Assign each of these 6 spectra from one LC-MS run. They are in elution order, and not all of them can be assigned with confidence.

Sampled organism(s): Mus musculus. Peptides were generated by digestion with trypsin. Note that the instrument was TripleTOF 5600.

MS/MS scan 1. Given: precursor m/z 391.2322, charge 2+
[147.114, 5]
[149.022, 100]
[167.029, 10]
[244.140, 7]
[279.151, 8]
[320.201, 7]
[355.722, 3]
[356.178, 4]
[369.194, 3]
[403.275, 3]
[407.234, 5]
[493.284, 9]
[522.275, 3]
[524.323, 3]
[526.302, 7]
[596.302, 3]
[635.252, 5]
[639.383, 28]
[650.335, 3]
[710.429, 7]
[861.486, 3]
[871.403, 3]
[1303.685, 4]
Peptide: AAIEHIK
Reliability: very likely
Modified residues: none | Bond coverage: 5 of 6 | Residues the ladder does not order: E4-H5
Peaks accounted for:
ion	m/z
y5	639.38
internal IEHI	493.28
y4	526.30
y5 2+	320.20
y6	710.43
y1	147.11
y6 2+	355.72
b5	522.28

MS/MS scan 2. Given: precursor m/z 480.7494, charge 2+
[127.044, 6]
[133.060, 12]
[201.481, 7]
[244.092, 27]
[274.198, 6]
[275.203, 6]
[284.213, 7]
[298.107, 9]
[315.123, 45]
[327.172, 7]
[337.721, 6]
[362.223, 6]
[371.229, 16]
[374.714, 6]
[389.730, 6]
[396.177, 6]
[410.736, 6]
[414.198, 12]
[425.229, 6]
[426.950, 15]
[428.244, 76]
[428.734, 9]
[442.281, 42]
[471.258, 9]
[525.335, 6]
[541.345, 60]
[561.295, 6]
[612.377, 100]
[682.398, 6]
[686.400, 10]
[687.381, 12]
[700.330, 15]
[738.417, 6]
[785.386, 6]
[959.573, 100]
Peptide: not identified

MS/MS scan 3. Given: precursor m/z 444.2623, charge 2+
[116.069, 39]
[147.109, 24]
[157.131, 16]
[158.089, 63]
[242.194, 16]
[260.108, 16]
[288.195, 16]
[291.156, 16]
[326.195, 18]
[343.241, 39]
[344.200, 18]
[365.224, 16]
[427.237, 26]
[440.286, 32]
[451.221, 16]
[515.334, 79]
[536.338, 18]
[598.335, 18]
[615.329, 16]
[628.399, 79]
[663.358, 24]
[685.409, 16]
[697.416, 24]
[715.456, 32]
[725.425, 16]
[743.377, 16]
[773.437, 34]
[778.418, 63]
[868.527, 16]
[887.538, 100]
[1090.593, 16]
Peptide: no confident match

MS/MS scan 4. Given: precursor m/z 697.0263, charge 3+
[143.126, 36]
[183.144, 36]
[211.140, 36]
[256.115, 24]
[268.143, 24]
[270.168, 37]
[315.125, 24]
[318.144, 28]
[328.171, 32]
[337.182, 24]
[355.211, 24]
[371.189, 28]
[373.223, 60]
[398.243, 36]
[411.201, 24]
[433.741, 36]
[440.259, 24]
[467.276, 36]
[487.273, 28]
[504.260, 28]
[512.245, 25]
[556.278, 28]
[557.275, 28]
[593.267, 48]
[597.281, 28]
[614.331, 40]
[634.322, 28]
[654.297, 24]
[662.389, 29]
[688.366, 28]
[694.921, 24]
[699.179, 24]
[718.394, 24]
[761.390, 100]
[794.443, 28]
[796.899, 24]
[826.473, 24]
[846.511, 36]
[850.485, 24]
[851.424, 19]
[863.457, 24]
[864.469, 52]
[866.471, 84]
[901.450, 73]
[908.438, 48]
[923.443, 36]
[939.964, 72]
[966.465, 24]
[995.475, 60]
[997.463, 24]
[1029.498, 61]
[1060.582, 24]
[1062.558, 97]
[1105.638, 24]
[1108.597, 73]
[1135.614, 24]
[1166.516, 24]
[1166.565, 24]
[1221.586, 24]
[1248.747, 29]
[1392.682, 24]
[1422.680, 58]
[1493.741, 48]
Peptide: no peptide assigned

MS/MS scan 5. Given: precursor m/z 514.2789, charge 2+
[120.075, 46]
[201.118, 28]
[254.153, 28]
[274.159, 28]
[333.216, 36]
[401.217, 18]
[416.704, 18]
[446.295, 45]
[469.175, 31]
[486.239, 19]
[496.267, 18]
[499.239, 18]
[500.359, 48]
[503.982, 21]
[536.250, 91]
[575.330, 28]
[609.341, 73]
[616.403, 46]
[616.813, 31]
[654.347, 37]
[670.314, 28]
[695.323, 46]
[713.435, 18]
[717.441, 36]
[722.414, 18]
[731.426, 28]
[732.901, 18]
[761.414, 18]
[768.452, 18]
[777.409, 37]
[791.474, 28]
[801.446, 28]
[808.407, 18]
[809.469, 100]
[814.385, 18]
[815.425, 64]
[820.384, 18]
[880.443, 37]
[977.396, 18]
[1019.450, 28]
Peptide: (pyro)-QGQDGLLSVK
Reliability: toss-up
Peaks accounted for:
ion	m/z
y6	616.40
b7	695.32
y4	446.30
y3	333.22
b5	469.18
y7	731.43

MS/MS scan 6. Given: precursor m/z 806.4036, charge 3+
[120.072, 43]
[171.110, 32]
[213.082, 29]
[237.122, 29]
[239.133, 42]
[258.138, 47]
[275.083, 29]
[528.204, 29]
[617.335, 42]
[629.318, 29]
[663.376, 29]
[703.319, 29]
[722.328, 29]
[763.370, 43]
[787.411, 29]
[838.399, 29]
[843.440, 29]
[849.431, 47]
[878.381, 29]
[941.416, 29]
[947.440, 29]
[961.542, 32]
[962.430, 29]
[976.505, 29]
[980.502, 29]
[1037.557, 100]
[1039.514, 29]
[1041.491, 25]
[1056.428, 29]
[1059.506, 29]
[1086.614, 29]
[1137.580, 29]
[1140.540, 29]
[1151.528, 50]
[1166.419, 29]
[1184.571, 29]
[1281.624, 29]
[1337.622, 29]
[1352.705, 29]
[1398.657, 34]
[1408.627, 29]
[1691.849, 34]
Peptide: no confident match